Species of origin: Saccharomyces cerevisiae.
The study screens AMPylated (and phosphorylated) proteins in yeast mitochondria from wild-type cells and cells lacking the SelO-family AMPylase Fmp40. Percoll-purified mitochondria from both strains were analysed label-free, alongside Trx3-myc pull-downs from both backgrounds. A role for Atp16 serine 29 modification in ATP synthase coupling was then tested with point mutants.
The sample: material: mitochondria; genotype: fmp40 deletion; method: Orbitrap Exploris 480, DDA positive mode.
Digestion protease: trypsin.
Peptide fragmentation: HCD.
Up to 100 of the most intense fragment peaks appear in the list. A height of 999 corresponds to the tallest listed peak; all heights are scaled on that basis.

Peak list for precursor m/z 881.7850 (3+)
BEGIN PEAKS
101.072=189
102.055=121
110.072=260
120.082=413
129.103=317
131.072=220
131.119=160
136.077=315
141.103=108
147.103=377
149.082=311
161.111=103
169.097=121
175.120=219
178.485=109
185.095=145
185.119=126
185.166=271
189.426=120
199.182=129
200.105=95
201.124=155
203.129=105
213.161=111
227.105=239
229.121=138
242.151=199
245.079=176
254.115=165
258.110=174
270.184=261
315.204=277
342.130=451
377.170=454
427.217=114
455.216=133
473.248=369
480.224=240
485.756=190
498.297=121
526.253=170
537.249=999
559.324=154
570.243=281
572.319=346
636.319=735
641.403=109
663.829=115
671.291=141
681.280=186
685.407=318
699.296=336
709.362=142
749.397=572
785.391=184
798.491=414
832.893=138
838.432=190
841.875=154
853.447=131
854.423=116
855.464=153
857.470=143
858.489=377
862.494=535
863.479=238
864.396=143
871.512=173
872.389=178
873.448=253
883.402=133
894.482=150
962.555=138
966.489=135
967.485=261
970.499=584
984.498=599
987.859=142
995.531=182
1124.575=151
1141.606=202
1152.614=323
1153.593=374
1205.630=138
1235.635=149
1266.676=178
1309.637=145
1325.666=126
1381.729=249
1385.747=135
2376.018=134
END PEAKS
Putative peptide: QALKDADIEPEDIDEVILVGGM[Oxidation]TR
Confidence in the match: highly likely
Modifications: oxidation on M22
Monoisotopic mass: 2642.3109 Da
Mass error: +8.4 ppm
From protein: Iron-sulfur cluster biogenesis chaperone, mitochondrial (SSQ1, Q05931)
Residues: 358-381
Species: Saccharomyces cerevisiae
Order not shown by the fragments: Q1-A2, L3-I8, P10-I13, D14-V16, G21-T23
Assigned peaks:
* 537.249 = y5
* 636.319 = y6
* 984.498 = b9
* 749.397 = y7
* 862.494 = y8
* 342.130 = PED internal
* 798.491 = y8-CH4SO
* 473.248 = y5-CH4SO
* 572.319 = y6-CH4SO
* 685.407 = y7-CH4SO
* 570.243 = PEDID internal
* 270.184 = LVG internal
* 967.485 = b9-NH3
* 480.224 = y4
* 175.120 = y1
* 838.432 = b8-NH3
* 101.072 = a1
* 995.531 = b18-H2O++
* 855.464 = b8
* 832.893 = b15-H2O++
* 1205.630 = y11
* 966.489 = b9-H2O
* 455.216 = DIEP internal
* 102.055 = imm. E
* 200.105 = b2